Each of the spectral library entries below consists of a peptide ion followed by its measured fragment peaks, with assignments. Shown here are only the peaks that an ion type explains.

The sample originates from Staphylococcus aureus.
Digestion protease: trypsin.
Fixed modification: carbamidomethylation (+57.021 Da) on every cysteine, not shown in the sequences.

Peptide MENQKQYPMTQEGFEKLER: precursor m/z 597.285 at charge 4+
175.119 21 y1
201.105 21 int. PM-CO
229.100 16 int. PM
230.114 10 int. TQ
233.096 33 a2
261.090 24 b2
330.148 12 int. PMT
371.172 9 b6-H2O++
417.247 20 y3
439.744 16 y7++
488.910 20 y12+++
489.245 21 y12+++ isotope
503.190 10 b4
545.343 16 y4
559.784 17 y9-NH3++
568.290 12 y9++
610.300 14 y10-NH3++
618.814 54 y10++
631.286 12 b5
674.384 21 y5
675.826 10 y11-NH3++
684.331 42 y11++
723.856 12 y12-H2O++
724.353 16 y12-NH3++
732.860 100 y12++
741.344 13 b6-H2O
742.328 13 b6-NH3
759.349 41 b6
814.403 14 y13++
878.476 49 y7
922.407 21 b7
1007.521 35 y8
1135.576 14 y9
1236.617 26 y10
Confidence: 0.99